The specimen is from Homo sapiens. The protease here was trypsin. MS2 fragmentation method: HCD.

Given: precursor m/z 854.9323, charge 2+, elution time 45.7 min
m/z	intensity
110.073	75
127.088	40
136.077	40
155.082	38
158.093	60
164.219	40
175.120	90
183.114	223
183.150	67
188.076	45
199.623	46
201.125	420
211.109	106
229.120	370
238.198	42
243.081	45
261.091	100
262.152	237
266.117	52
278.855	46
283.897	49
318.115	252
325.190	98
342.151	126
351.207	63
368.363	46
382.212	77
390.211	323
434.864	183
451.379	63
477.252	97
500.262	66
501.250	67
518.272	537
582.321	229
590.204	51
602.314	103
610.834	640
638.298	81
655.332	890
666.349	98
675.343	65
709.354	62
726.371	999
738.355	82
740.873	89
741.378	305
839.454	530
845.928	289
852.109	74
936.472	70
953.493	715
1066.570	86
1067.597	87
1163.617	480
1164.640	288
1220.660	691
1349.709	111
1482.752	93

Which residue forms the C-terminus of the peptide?
It is arginine (R).

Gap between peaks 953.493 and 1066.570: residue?
The separation is 113.077, consistent with leucine or isoleucine (L/I) at residue mass 113.084.

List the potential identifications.
EVMEGPLNLAHQQSR - firm, 99%

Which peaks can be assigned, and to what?
y6	726.37
y5	655.33
y8	953.49
y11	1220.66
y11^2	610.83
y4	518.27
y7	839.45
a2	201.13
b2	229.12
y3	390.21
prec-H2O^2	845.93
internal-MEG	318.12
y2	262.15
y10^2	582.32
b3-H2O	342.15
y12	1349.71
b2-H2O	211.11
y11-NH3^2	602.31
internal-ME	261.09
internal-PLN	325.19
y12-H2O^2	666.35
y8^2	477.25
y1	175.12
y13^2	740.87
y9	1066.57
b7-H2O	738.36
y5-NH3	638.30
internal-GPLN	382.21
Imm-H	110.07
y8-NH3	936.47
y4-NH3	501.25
y4-H2O	500.26
y1-NH3	158.09
internal-ME-H2O	243.08
internal-GP-CO	127.09
internal-GP	155.08